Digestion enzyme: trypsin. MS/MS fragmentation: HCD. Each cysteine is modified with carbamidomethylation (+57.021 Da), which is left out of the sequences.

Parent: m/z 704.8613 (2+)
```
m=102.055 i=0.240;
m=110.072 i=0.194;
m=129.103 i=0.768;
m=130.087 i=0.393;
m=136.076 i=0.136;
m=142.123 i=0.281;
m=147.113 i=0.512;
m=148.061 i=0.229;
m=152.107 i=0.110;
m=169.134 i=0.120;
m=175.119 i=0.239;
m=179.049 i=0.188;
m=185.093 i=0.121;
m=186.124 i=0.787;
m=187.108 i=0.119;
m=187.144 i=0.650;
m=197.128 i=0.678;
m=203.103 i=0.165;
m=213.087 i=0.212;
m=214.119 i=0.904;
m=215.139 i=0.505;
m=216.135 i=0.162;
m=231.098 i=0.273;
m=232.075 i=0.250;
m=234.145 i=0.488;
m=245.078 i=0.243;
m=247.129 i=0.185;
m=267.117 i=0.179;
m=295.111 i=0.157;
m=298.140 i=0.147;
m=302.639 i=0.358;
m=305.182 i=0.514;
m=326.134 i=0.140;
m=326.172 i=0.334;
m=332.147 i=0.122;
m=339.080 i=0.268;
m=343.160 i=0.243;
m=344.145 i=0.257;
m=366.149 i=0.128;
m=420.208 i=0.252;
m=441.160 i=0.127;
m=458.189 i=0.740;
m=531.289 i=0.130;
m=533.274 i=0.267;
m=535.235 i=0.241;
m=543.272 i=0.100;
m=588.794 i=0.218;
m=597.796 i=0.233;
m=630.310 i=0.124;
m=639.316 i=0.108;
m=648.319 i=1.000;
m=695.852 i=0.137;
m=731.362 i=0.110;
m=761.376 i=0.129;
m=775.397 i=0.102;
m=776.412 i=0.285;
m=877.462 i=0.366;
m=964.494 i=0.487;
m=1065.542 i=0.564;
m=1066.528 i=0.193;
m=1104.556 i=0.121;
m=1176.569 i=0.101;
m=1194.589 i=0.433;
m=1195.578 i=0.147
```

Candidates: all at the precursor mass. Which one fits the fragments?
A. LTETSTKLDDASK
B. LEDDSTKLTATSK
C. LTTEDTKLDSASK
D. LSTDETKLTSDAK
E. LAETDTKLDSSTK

Option A: LTETSTKLDDASK.

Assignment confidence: 0.99
Assigned peaks: 648.32 is y6, 129.10 is y1-H2O, 197.13 is b2-H2O, 187.14 is a2, 1065.54 is y10, 305.18 is y3, 147.11 is y1, 215.14 is b2, 234.15 is y2, 964.49 is y9, 1194.59 is y11, 130.09 is y1-NH3, 877.46 is y8, 326.17 is b3-H2O, 776.41 is y7, 231.10 is internal TE, 533.27 is y10^2, 344.15 is internal LDD, 420.21 is y4, 535.24 is y5, 102.06 is immonium E, 597.80 is y11^2, 588.79 is y11-H2O^2, 213.09 is internal TE-H2O, 203.10 is internal TE-CO, 216.14 is y2-H2O, 695.85 is precursor-H2O^2, 630.31 is y6-H2O, 332.15 is internal TET, 639.32 is y12-H2O^2, 1176.57 is y11-H2O